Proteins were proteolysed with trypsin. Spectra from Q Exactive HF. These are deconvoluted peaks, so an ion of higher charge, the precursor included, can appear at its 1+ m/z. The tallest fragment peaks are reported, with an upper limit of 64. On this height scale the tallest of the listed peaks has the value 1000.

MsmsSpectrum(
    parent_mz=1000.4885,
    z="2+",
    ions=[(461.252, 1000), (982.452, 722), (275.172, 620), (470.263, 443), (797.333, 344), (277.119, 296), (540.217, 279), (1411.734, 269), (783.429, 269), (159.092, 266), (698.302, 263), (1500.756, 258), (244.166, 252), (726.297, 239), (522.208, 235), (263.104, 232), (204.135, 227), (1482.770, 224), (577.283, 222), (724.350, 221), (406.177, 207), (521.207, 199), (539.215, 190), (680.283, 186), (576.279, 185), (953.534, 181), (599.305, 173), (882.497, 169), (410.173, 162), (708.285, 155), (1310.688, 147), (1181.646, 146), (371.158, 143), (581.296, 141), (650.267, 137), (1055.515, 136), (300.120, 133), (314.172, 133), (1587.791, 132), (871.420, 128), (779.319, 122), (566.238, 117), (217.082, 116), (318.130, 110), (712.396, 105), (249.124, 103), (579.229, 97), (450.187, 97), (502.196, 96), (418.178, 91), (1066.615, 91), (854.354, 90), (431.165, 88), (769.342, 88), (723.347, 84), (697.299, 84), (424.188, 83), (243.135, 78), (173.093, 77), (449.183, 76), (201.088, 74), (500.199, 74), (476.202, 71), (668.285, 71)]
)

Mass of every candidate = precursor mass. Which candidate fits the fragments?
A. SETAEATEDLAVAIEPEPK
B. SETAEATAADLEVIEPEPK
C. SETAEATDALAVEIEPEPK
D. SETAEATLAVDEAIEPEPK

Answer: A, SETAEATEDLAVAIEPEPK. Matched b and y fragment ions: 14 for A, 9 for B, 9 for C and 10 for D.

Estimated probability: 99%
Identified fragments: b(2) = 217.082, y(2) = 244.166, b(3)-H2O = 300.120, int. AIE = 314.172, b(3) = 318.130, b(4)-H2O = 371.158, y(4) = 470.263, b(5)-H2O = 500.199, y(5)-H2O = 581.296, y(5) = 599.305, y(6) = 712.396, y(7) = 783.429, y(8) = 882.497, y(9) = 953.534, y(10) = 1066.615, y(11) = 1181.646, y(12) = 1310.688, y(13) = 1411.734, y(14) = 1482.770